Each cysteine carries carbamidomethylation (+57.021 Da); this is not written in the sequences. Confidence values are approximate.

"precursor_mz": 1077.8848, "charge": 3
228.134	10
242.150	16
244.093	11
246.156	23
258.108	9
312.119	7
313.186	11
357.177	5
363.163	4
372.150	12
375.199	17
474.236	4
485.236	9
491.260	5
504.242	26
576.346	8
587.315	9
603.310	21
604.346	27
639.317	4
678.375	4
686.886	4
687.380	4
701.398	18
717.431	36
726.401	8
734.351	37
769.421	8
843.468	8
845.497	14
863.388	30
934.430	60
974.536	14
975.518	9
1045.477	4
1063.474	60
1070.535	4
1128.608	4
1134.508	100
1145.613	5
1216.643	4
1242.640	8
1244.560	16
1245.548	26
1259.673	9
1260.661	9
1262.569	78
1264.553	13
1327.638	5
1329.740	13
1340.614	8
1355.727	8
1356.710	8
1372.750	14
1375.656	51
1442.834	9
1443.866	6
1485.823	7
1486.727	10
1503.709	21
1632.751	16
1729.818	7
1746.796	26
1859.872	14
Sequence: KYAQIIQEK(+43.01)NILNEQLQAEAEMVEEAR
Confidence: 90%
Other candidates: none in contention
Molecular formula: C138H227N39O48S
Monoisotopic mass: 3230.6241 Da
Matched intensity: 81%
Protein's organism: Dreissena polymorpha
Precursor neutral mass: 3230.633 Da
Order taken from the database: K1-Q4, Q7-E8, K9-N10, A26-R27
Marked peaks:
int. NI: 228.134
int. QI: 242.150
int. NE: 244.093
y2: 246.156
int. QE: 258.108
int. AQI: 313.186
int. LNE: 357.177
int. NEQ: 372.150
y3: 375.199
b4-NH3: 474.236
int. LNEQ: 485.236
b4: 491.260
y4: 504.242
a5: 576.346
b5-NH3: 587.315
y5: 603.310
b5: 604.346
b11-NH3++: 678.375
b11++: 686.886
b6: 717.431
y6: 734.351
y7: 863.388
y8: 934.430
b8: 974.536
y9: 1063.474
b9-NH3: 1128.608
y10: 1134.508
b10-NH3: 1242.640
y11-H2O: 1244.560
y11-NH3: 1245.548
b10: 1259.673
y11: 1262.569
b11-NH3: 1355.727
b11: 1372.750
y12: 1375.656
y13: 1503.709
y14: 1632.751
y15: 1746.796
y16: 1859.872

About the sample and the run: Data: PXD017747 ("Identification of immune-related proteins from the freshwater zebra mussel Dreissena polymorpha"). The sample analysed here came from Dreissena polymorpha. Proteins were proteolysed with trypsin. The spectra were recorded on Q Exactive HF.